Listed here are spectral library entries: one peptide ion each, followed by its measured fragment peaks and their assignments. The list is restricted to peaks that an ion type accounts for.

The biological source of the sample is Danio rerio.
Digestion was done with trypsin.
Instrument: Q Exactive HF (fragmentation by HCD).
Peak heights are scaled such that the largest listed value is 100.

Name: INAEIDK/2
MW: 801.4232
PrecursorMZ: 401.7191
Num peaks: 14
147.113 57 y1
158.091 10 int NA-CO
186.088 21 int NA
200.138 11 a2
201.088 16 int AE
211.107 23 b2-NH3
228.134 36 b2
262.139 56 y2
315.129 38 int NAE
375.224 61 y3
504.267 17 y4
575.304 100 y5
639.295 63 b6-NH3
672.316 79 y6-NH3
Match confidence: 99%

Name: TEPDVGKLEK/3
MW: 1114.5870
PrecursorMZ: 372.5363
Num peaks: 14
147.112 36 y1
203.103 100 a2
213.087 44 b2-H2O
231.097 33 b2
258.143 17 y2-H2O
276.158 8 y2
337.213 9 y6^2
389.241 12 y3
434.248 20 y8-H2O^2
443.256 90 y8^2
517.331 8 y4
574.355 40 y5
673.421 33 y6
788.447 42 y7
Match confidence: 99%

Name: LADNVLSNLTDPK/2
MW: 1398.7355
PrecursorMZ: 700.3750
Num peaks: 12
157.134 20 a2
185.129 26 b2
201.124 17 int LS
244.166 69 y2
400.183 18 int ADNV
496.242 16 b5-NH3
513.269 28 b5
573.320 18 y5
774.397 49 y7
887.485 100 y8
986.545 15 y9
1215.607 23 y11
Match confidence: 99%

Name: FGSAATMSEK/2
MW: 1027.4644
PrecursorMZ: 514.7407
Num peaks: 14
147.113 16 y1
159.076 13 int SA
177.103 39 a2
205.097 55 b2
274.120 21 b3-H2O
292.128 24 b3
363.187 34 y3
432.199 17 y9-H2O^2
494.221 17 y4
595.274 53 y5
666.316 80 y6
737.349 33 y7
824.383 82 y8
881.401 100 y9
Match confidence: 99%